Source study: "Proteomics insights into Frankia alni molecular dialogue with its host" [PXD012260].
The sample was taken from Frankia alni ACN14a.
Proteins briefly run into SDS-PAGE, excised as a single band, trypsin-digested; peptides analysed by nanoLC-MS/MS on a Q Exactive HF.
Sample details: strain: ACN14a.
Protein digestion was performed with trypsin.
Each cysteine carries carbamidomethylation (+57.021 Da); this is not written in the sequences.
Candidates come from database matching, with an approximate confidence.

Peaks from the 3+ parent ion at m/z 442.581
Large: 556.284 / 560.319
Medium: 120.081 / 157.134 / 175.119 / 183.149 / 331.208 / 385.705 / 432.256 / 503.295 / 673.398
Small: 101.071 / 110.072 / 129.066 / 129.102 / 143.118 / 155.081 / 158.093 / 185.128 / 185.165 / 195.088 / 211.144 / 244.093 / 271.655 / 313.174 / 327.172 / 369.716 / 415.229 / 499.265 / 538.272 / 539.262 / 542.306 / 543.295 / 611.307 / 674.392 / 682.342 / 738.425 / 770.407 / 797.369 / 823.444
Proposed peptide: NRVEGPLGATGVR
Reliability: 99%
Runners-up: n/a
PTMs: none
Elemental formula: C55H96N20O18
Theoretical neutral mass: 1324.7211 Da
Explained intensity: 73%
Backbone bonds with an ion: 8 of 12
Protein: SsuA/THI5-like domain-containing protein (FRAAL0148, Q0RUB6)
Position in protein: 56-68
Ions assigned: 101.071 -> int. GA-CO, 129.066 -> int. GA, 155.081 -> int. GP, 158.093 -> y1-NH3, 175.119 -> y1, 183.149 -> int. PL-CO, 211.144 -> int. PL, 271.655 -> y6-H2O²⁺, 327.172 -> b6²⁺, 331.208 -> y3, 415.229 -> y4-NH3, 432.256 -> y4, 499.265 -> b4, 503.295 -> y5, 538.272 -> b5-H2O, 539.262 -> b5-NH3, 542.306 -> y6-H2O, 543.295 -> y6-NH3, 556.284 -> b5, 560.319 -> y6, 673.398 -> y7, 823.444 -> b8